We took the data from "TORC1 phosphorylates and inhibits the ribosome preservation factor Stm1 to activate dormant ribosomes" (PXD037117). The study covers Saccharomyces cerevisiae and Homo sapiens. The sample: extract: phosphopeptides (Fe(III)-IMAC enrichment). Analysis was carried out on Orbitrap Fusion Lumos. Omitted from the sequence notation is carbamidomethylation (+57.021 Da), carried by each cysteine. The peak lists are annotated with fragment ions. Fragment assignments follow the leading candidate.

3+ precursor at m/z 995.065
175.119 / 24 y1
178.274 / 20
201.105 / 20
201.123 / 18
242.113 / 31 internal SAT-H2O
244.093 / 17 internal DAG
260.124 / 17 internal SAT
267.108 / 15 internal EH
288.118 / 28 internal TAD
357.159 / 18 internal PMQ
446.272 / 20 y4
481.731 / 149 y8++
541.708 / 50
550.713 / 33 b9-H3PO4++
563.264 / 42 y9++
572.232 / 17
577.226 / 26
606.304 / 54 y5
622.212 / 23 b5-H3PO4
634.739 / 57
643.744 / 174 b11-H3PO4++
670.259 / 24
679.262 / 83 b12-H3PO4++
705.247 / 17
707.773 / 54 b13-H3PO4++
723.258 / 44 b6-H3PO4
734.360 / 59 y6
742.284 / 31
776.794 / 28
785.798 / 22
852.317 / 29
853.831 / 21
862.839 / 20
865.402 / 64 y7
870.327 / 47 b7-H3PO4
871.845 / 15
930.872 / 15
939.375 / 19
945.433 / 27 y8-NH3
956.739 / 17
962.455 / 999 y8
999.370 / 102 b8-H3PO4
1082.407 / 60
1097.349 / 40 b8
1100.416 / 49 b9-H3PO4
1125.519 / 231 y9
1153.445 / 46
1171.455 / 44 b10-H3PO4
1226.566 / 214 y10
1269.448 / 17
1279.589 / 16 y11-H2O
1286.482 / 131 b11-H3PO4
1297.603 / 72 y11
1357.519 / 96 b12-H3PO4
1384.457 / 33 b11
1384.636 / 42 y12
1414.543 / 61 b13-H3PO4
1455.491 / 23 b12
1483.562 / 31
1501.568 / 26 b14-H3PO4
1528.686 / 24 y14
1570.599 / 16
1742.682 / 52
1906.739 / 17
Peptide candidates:
#1 (ac)-S(ph)DEEHTFETADAGSSATYPMQCSALR | 0.80
#2 (ac)-SDEEHT(ph)FETADAGSSATYPMQCSALR | 0.20
The doubt is over which residue is modified.
Measured neutral mass: 2982.173 Da